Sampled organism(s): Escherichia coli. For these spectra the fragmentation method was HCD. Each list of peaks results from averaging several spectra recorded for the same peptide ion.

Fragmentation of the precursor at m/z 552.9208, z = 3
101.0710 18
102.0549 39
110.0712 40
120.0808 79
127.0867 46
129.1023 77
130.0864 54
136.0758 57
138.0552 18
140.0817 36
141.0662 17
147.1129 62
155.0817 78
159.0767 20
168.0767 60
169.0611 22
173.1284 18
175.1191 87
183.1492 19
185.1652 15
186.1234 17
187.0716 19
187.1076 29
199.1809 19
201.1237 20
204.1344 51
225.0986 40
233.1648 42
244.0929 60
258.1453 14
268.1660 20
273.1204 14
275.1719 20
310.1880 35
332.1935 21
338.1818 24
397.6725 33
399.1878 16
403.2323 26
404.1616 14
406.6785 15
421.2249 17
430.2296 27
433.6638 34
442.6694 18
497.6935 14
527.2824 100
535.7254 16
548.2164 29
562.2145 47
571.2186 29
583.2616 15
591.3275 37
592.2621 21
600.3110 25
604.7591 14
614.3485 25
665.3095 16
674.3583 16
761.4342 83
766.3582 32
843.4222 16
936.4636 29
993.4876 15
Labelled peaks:
147.1129 y1 +K
204.1344 y2 +G
275.1719 y3 +A
332.1935 y4 +G
403.2323 y5 +A
535.7254 y12 2+
187.0716 b2 +EG
129.1023 y1-H2O
130.0864 y1-NH3
186.1234 y2-H2O
187.1076 y2-NH3
258.1453 y3-NH3
397.6725 y9-NH3 2+
583.2616 y13-H2O 2+
169.0611 b2-H2O
102.0549 a1
159.0767 a2
244.0929 int(DAG)
Hits:
- EGSSLLGSDAGELAGAGK + a potassium ion in place of a proton (+37.956 Da) (site open): 90%
Protein: 4-hydroxy-tetrahydrodipicolinate reductase (dapB, P04036)